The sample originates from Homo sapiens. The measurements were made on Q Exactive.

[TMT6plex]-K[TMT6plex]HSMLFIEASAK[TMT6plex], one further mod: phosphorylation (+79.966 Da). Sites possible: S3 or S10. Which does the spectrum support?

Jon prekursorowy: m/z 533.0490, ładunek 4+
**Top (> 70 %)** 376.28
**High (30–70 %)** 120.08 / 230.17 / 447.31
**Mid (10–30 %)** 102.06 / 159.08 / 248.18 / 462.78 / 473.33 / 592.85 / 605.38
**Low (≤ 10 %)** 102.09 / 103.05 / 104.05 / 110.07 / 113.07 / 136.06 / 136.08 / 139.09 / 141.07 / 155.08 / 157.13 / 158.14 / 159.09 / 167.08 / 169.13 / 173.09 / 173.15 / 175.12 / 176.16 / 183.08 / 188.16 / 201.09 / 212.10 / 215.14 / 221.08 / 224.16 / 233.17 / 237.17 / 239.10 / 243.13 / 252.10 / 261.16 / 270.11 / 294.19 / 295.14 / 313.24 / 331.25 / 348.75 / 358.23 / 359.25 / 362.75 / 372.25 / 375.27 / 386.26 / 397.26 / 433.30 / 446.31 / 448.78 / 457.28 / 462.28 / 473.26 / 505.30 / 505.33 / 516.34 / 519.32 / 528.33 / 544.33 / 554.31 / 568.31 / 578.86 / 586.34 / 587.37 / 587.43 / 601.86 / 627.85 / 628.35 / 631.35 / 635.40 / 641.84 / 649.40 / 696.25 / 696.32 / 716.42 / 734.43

The assignment to S3 agrees with b5 2+ at 568.31, y4 at 605.38 and b6 2+ at 641.84, while the assignment to S10 does not. The modified residue is S3: [TMT6plex]-K[TMT6plex]HS[Phospho]MLFIEASAK[TMT6plex].

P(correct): 99%
Peak annotations: 376.28 y1 +K[TMT6plex], 447.31 y2 +A, 224.16 y2 2+, 605.38 y4 +AS, 734.43 y5 +E, 587.43 b1 +[TMT6plex]-K[TMT6plex], 362.75 b2 2+ +H, 568.31 b5 2+ +S[Phospho]ML, 641.84 b6 2+ +F, 359.25 y1-NH3, 516.34 y3-H2O, 587.37 y4-H2O, 294.19 y4-H2O 2+, 716.42 y5-H2O, 397.26 b3-H3PO4 2+, 462.78 b4-H3PO4 2+, 519.32 b5-H3PO4 2+, 592.85 b6-H3PO4 2+, 649.40 b7-H3PO4 2+, 141.07 int AS-H2O, 159.08 int AS, 173.09 int EA-CO, 183.08 int EA-H2O, 201.09 int EA, 215.14 int IE-CO, 233.17 int LF-CO, 243.13 int IE, 261.16 int LF, 102.06 immonium E, 104.05 immonium M, 110.07 immonium H, 120.08 immonium F, 230.17 tag ion